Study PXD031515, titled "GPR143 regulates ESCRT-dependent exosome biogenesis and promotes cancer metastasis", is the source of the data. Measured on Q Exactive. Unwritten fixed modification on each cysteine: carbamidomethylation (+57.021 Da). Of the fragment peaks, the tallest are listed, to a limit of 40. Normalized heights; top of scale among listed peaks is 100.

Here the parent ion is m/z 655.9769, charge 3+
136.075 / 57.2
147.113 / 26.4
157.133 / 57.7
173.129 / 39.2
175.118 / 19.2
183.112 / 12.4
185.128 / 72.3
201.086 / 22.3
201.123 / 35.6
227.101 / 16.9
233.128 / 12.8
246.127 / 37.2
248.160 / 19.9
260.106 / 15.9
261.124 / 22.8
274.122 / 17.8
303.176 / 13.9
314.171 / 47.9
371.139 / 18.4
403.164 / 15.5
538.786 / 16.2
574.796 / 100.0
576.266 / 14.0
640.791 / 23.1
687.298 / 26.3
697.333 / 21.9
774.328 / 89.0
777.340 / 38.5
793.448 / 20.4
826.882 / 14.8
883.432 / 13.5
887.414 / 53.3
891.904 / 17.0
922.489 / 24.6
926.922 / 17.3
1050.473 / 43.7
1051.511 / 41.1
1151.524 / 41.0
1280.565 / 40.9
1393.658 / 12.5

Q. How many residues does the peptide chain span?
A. Peptide length = 16 residues.

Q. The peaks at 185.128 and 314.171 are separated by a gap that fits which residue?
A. Gap of 129.043 observed, consistent with residue mass 129.043 for glutamate (E).

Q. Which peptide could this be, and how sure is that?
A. IAEVCIETYISSCHQR [almost certain, 99%]

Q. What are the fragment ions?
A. y1 at 175.118 | y2 at 303.176 | y5 at 687.298 | y6 at 774.328 | y7 at 887.414 | y8 at 1050.473 | y9 at 1151.524 | y9^2 at 576.266 | y10 at 1280.565 | y10^2 at 640.791 | y11 at 1393.658 | y11^2 at 697.333 | y12^2 at 777.340 | y13^2 at 826.882 | y15^2 at 926.922 | b2 at 185.128 | b3 at 314.171 | a2 at 157.133 | int(IS-CO) at 173.129 | int(IS-H2O) at 183.112 | int(AE) at 201.086 | int(IS) at 201.123 | int(CI-CO) at 246.127 | int(VC) at 260.106 | int(CI) at 274.122 | int(CIE) at 403.164 | imm(Y) at 136.075

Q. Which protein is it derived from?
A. Brefeldin A-inhibited guanine nucleotide-exchange protein 3 (ARFGEF3, Q5TH69), residues 138 to 153.